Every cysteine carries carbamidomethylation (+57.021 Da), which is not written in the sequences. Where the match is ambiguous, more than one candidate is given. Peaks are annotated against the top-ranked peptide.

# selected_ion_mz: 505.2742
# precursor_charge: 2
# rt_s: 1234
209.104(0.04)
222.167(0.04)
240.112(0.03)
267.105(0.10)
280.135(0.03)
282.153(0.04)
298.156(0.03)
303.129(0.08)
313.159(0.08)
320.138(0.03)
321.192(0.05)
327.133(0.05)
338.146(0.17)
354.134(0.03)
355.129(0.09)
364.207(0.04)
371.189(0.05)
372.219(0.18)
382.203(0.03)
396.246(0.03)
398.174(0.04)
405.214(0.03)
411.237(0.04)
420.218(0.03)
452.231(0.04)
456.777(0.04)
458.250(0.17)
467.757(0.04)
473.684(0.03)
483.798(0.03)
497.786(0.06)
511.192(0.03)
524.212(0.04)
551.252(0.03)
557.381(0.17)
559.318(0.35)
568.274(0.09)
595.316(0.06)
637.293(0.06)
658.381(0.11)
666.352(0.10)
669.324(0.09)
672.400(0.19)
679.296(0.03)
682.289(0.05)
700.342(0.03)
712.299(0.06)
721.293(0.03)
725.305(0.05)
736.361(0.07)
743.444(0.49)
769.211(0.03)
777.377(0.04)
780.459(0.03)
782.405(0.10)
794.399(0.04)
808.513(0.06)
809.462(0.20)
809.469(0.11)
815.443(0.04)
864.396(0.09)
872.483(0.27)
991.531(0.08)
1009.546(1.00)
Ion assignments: 557.381: y5, 672.400: y6 +D, 743.444: y7 +A, 372.219: y7++, 872.483: y8 +E, 267.105: b2 +HE, 338.146: b3 +A, 524.212: b5 +DA, 637.293: b6 +L, 736.361: b7 +V, 320.138: b3-H2O, 1009.546: parent, 371.189: int. ADAL
Candidate peptides:
1. HEADALVVR [near certain]
PTMs: none
Chemical formula: C43H72N14O14
Calculated mass: 1008.5352 Da
Mass error: -1.4 ppm
Explained intensity: 47%
Source protein: alpha-L-fucosidase (CCNA_00837, A0A0H3C6F1)
Neutral mass: 1008.534 Da
Stretches of unproven order: V8-R9

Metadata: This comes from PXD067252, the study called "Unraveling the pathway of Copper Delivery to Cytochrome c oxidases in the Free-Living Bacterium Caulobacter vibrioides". The specimen is from Caulobacter vibrioides NA1000. Recorded for this sample: strain: NA1000; material: whole cells. Digestion: trypsin. The experiment used timsTOF Pro as its mass spectrometer.